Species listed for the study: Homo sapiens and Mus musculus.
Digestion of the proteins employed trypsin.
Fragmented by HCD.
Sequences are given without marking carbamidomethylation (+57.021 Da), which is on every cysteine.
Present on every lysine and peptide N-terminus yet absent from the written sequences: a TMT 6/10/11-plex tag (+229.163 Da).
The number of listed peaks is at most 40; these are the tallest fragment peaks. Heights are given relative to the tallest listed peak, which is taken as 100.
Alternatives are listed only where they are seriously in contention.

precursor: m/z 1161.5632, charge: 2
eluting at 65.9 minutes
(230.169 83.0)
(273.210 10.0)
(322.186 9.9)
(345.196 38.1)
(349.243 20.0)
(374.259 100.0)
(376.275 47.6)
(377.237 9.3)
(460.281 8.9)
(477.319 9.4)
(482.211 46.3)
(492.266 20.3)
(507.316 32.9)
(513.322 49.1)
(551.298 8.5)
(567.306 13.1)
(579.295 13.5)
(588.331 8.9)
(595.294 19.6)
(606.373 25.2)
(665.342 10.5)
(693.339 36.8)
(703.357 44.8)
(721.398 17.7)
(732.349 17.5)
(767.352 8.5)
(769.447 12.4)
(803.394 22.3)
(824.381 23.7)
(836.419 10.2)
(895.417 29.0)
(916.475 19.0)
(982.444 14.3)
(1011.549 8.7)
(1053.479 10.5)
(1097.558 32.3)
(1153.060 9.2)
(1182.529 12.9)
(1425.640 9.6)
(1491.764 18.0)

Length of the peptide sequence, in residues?
Length: 16 residues.

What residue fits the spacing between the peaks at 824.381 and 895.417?
The two peaks differ by 71.036; this matches alanine (A), residue mass 71.037.

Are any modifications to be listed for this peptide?
Negative.

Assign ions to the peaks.
mz,ion
376.28,y1
507.32,y2
769.45,y4
1011.55,y6
345.20,b1
492.27,b2
579.30,b3
693.34,b4
824.38,b5
895.42,b6
982.44,b7
1053.48,b8
1182.53,b9
551.30,a3
665.34,a4
230.17,whole tag

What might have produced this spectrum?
{"DFSNMASAEENQYVMK": "secure"}